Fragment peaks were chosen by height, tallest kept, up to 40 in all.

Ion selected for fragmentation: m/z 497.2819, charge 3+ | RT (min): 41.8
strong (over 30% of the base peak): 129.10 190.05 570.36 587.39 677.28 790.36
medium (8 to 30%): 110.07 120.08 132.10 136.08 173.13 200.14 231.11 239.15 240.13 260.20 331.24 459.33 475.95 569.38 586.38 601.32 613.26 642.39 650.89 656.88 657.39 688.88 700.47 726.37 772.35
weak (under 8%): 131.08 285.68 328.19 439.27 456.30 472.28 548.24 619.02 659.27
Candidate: [Acetyl]-M[Oxidation]EKTELIQKAKL, probability 0.99
Modified residues: acetylation on the N-terminus and oxidation on M1
Molecular formula: C65H116N16O21S
Calculated monoisotopic mass: 1488.8222 Da
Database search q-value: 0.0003
Protein match: 14-3-3 protein theta (YWHAQ, P27348)
Protein positions: 1-12
Species: Homo sapiens
Neutral mass: 1488.824 Da
Residues the ladder does not order: K3-T4
Fragment ions:
132.10  y1
190.05  b1
200.14  internal-KA
260.20  y2
285.68  y5-NH3^2+
331.24  y3
459.33  y4
472.28  internal-KTEL
475.95  precursor-CH4SO^3+
548.24  b4
570.36  y5-NH3
586.38  y10^2+
587.39  y5
650.89  y11^2+
659.27  b5-H2O
677.28  b5
700.47  y6
726.37  b6-CH4SO
772.35  b6-H2O
790.36  b6

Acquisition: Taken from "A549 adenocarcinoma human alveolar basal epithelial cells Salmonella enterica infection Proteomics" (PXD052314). Species listed for the study: Escherichia coli and Homo sapiens. The study asks whether proteasome-derived peptides act as antimicrobial defense peptides and how proteasome composition changes during bacterial infection. A549 lung epithelial cells were infected with Salmonella enterica for 1 or 4 hours in triplicate and analysed by whole-cell shotgun proteomics, peptidomics of proteasome-derived peptides (MAPP) and proteasome pull-down proteomics. Sample conditions: strain: A549; material: cells. Digestion enzyme: none used. Instrument = Orbitrap Exploris 480; fragmentation = HCD.